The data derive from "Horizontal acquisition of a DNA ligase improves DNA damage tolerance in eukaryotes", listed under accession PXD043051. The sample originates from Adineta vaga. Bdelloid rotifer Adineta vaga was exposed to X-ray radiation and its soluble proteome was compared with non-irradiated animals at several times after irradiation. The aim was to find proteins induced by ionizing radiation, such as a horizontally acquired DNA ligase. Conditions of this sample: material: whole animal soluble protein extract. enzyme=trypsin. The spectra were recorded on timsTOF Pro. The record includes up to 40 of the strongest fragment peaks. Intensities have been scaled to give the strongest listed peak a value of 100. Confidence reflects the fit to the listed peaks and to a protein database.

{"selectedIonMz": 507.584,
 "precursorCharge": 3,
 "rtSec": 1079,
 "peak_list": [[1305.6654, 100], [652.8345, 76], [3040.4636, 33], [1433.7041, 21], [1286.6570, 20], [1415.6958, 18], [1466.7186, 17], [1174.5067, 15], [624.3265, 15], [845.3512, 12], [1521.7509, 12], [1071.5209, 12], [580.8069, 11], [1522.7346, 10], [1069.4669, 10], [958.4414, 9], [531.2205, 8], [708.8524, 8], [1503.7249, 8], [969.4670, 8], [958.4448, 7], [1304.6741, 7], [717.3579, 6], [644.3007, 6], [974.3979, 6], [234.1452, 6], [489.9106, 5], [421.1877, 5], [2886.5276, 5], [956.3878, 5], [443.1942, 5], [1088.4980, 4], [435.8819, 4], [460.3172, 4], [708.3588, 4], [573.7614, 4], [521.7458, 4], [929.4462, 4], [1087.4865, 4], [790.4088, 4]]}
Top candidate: SEGSHYRDELLSK
How sure: 99%
Chemical formula: C64H101N19O24
Calculated mass: 1519.7267 Da
Backbone bonds with an ion: 7 of 12
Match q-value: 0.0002
Observed mass: 1519.730 Da
Ion assignments:
y2 +SK	234.15
y4 +LL	460.32
y9 2+	580.81
y10 2+ +S	624.33
y11 +G	1304.67
y11 2+	652.83
y12 +E	1433.70
y12 2+	717.36
b9 2+	531.22
b10 +L	1174.51
b11 2+ +L	644.30
y11-H2O	1286.66
y12-H2O	1415.70
y12-H2O 2+	708.36
y12-NH3 2+	708.85